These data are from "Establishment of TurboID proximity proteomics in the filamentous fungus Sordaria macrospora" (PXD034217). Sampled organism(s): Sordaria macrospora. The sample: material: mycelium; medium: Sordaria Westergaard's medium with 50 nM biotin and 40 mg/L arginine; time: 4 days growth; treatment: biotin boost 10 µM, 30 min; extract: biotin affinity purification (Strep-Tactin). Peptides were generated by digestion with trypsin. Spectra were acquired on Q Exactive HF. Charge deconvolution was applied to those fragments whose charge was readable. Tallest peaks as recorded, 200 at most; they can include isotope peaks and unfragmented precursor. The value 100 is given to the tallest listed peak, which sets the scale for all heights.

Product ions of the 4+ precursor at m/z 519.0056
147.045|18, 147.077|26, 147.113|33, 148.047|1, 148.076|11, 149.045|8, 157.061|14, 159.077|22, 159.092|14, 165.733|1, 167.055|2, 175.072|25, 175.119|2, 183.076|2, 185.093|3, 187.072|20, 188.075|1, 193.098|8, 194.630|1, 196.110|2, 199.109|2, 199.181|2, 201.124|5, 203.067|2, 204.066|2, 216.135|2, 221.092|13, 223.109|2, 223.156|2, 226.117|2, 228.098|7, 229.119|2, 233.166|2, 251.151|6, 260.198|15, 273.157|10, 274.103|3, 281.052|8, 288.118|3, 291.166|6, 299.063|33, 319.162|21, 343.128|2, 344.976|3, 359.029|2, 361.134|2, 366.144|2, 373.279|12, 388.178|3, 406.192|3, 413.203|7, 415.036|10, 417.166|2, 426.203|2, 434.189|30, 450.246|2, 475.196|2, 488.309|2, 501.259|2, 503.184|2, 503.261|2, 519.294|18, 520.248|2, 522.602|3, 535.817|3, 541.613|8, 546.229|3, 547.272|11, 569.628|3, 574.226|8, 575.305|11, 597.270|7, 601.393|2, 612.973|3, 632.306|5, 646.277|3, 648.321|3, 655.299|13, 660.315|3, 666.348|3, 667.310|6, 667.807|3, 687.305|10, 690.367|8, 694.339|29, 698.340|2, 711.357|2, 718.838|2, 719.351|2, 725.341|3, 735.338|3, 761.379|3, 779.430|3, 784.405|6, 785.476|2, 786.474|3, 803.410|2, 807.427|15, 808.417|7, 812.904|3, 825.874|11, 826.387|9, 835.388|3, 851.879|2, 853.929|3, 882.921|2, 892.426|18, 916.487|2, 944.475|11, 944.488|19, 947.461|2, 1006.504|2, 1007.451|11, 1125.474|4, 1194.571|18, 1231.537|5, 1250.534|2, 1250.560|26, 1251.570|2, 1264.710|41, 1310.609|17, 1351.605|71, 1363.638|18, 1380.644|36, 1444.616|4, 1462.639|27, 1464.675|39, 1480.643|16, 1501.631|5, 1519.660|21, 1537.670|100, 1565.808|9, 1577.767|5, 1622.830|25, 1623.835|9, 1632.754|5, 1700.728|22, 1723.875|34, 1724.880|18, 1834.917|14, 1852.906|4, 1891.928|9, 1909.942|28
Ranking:
1. YGETGWDH[Carbamidomethyl]REPSLDIIK (uncertain, 50%)
2. YGETGWD[Carbamidomethyl]HREPSLDIIK (outside chance, 25%)
3. YGETGWDHREPSLD[Carbamidomethyl]IIK (outside chance, 5%)
4. YGETGWDHRE[Carbamidomethyl]PSLDIIK (outside chance, 5%)
Same sequence; the site is what is uncertain.
Neutral mass: 2071.993 Da
Matched peaks for the leading candidate: 147.113 (y1), 260.198 (y2), 373.279 (y3), 488.309 (y4), 601.393 (y5), 785.476 (y7), 535.817 (y9^2), 1264.710 (y10), 690.367 (y11^2), 1565.808 (y12), 522.602 (y12^3), 1622.830 (y13), 541.613 (y13^3), 1723.875 (y14), 575.305 (y14^3), 1852.906 (y15), 1909.942 (y16), 221.092 (b2), 1700.728 (b14), 803.410 (y13-NH3^2), 853.929 (y14-NH3^2), 1834.917 (y15-H2O), 1891.928 (y16-H2O), 193.098 (a2), 288.118 (internal-GET), 413.203 (internal-PSLD), 159.092 (imm(W)), 1623.835 (y13 isotope), 1724.880 (y14 isotope)